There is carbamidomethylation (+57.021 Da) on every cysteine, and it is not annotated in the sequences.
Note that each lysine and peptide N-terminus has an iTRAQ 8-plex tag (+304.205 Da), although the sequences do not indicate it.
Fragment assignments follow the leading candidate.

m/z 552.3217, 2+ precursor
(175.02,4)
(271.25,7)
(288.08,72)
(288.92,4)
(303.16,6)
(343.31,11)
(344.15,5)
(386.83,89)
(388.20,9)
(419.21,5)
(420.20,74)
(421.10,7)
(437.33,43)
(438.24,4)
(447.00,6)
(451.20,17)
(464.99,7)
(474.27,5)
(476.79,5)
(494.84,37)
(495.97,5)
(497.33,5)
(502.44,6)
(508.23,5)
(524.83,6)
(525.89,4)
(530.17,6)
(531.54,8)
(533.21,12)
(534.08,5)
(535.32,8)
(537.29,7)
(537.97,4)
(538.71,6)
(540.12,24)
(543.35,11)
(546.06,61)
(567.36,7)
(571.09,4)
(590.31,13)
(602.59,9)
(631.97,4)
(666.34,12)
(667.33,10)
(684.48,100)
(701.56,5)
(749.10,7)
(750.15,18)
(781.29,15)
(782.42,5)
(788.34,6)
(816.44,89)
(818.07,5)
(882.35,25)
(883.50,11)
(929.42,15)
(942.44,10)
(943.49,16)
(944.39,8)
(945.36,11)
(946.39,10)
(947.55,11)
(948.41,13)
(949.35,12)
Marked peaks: 684.48 (y6), 816.44 (b5), 420.20 (b1), 288.08 (y2), 929.42 (b6), 590.31 (b3), 666.34 (y6-H2O), 533.21 (b2), 543.35 (precursor-H2O 2+), 421.10 (b1 isotope), 534.08 (b2 isotope), 497.33 (y4-NH3), 175.02 (y1)
Best match: DIGPEIR, good, 95%
Mods: only the fixed ones; Chemical formula: C41[13C]7H82N13[15N]O15; Monoisotopic mass: 1102.6289 Da; Error: -0.1 ppm; Explained intensity: 40%; Cleavages seen: 5 of 6; Source protein: Essential nuclear protein 1 (ENP1, P38333); Species: Saccharomyces cerevisiae; Residues whose order the peaks leave open: P4-E5

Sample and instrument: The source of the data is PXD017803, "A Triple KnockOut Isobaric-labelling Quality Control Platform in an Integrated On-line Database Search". Origin (species): Saccharomyces cerevisiae. Proteins were digested with trypsin. For these spectra the fragmentation method was CID. Fragment m/z values are accurate only to about 0.5.